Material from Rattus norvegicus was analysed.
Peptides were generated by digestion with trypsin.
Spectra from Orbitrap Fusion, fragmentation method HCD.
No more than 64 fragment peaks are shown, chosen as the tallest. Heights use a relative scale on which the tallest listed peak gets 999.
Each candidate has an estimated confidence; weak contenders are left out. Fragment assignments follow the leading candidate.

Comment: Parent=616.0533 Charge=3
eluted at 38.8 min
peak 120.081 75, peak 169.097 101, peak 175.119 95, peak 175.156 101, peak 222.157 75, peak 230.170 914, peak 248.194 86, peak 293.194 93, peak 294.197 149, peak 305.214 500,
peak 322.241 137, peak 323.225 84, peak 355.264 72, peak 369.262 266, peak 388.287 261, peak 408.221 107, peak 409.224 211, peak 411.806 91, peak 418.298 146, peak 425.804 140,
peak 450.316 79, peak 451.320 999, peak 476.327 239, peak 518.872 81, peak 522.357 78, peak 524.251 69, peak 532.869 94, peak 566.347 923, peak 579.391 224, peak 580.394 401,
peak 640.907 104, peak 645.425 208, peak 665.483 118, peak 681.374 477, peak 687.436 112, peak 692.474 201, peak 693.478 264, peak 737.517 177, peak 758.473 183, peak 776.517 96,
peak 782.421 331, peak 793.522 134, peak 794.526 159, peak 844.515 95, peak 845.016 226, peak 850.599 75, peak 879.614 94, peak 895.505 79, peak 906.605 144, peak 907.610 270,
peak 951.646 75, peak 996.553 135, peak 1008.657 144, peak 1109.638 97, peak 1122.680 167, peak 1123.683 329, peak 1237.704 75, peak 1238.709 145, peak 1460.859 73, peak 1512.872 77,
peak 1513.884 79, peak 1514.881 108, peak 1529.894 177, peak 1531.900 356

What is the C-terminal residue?
K = lysine.

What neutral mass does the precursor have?
It comes to 1845.138 Da, via (m/z − 1.00728) × 3.

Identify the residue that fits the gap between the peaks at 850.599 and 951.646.
Between the peaks lies a gap of 101.047, matching threonine (T), for which the residue mass is 101.048.

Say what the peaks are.
451.320 y1, 566.347 y2, 305.214 cleaved tag, 369.262 b1^2+, 476.327 b3^2+, 737.517 b1, 425.804 b2^2+, 996.553 y6, 640.907 b6^2+, 1109.638 y7, 895.505 y5, 951.646 b3, 850.599 b2

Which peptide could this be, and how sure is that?
[+304.2071]-K[+304.2071]LTSELDK[+304.2071] - 95%

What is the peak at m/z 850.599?
At m/z 850.599: b2, corresponding to the first 2 residues (KL), charge 1+.

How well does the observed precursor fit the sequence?
Theoretical m/z = 616.0537, thus error = -0.7 ppm.

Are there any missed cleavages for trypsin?
1 left uncut: after K1.

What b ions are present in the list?
b1, b2, b3 and b6.